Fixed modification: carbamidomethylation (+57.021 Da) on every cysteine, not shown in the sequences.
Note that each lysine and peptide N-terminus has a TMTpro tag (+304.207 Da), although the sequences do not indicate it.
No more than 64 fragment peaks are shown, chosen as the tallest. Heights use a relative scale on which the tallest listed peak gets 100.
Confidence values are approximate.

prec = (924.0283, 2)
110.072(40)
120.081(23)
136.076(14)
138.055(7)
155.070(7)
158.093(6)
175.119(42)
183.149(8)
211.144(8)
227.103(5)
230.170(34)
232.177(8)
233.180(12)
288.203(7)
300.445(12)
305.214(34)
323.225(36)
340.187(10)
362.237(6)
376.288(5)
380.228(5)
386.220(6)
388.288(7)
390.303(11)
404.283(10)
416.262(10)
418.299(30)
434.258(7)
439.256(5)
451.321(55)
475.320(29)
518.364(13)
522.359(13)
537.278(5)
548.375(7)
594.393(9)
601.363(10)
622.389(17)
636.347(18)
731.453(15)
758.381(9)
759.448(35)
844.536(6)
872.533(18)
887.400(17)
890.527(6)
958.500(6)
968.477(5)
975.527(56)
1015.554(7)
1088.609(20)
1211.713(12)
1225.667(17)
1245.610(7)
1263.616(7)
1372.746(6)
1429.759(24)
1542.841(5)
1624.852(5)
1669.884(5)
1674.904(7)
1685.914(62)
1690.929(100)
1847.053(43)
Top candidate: LGFHLPLEVAYQR, 99%
Chemical formula: C81[13C]7H136N20[15N]2O21 | Theoretical neutral mass: 1846.0426 Da | Precursor error: -0.3 ppm | Bonds covered: 8 of 12 | Protein match: Plectin (PLEC, Q15149) | Residues: 3951-3963 | Observed mass: 1846.042 Da
Fragment annotation:
- Imm-H, 110.07
- Imm-F, 120.08
- Imm-Y, 136.08
- y1-NH3, 158.09
- y1, 175.12
- int LP-CO, 183.15
- int LP, 211.14
- tag ion, 305.21
- int PLE, 340.19
- a1, 390.30
- b1, 418.30
- int PLEV, 439.26
- b2, 475.32
- y4, 537.28
- a3, 594.39
- b3, 622.39
- y5, 636.35
- a4, 731.45
- b4, 759.45
- a5, 844.54
- b5, 872.53
- y8-NH3, 958.50
- y8, 975.53
- y9, 1088.61
- b8, 1211.71
- y10, 1225.67
- y11, 1372.75
- y12, 1429.76
- precursor, 1847.05

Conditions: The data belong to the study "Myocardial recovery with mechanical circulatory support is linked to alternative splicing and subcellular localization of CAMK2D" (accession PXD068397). Biological source: Homo sapiens. Enzyme: trypsin. The measurements were made on Q Exactive HF-X. Fragment peaks have been charge-reduced to 1+ wherever their charge could be determined.